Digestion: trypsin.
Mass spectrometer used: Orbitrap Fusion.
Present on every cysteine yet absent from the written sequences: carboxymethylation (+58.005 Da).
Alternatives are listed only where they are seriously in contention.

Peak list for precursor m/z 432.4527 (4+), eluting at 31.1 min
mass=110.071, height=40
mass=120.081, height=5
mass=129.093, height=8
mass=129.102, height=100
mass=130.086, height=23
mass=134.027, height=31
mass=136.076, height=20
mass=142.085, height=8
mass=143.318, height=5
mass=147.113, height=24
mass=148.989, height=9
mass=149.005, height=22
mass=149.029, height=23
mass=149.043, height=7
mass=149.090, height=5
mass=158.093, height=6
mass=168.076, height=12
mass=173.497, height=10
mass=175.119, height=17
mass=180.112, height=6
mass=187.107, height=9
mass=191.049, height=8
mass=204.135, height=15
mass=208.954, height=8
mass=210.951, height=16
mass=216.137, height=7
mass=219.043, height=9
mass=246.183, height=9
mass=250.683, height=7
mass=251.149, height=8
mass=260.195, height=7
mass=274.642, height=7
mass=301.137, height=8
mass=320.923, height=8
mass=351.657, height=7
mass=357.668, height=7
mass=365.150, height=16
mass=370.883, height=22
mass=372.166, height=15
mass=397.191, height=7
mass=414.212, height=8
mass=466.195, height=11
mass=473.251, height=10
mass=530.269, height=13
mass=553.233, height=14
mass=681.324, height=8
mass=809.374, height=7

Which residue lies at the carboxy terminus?
K, lysine.

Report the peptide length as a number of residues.
15 amino acid residues.

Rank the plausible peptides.
CGSKAYHLQKSTCGK
Reliability: 99%

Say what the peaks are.
110.07 → immonium H
129.10 → y1-H2O
130.09 → y1-NH3
134.03 → a1
136.08 → immonium Y
147.11 → y1
187.11 → y2-NH3
191.05 → a2
204.14 → y2
219.04 → b2
365.15 → y3
372.17 → internal-AYH
414.21 → internal-YHL
466.20 → y4
530.27 → y9²⁺
553.23 → y5
681.32 → y6
809.37 → y7

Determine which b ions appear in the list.
b2.